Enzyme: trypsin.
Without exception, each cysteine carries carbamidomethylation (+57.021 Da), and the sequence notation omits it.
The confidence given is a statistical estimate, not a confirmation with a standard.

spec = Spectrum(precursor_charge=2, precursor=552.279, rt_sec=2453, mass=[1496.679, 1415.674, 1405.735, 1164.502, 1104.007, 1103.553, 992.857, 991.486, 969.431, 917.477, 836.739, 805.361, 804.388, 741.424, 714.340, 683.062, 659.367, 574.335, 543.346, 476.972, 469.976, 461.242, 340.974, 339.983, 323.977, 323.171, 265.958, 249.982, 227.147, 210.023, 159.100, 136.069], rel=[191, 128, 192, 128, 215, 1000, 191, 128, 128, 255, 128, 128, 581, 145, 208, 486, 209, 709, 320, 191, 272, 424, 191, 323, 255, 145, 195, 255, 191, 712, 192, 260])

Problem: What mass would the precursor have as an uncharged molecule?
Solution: Computed: 1102.543 Da. Method: (m/z − 1.00728) × 2.

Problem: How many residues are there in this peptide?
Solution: 9 residues.

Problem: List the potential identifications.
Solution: WLDDLGQTR - 0.99

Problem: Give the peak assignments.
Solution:
y4	461.242
y5	574.335
y7	804.388
y8	917.477
precursor	1103.553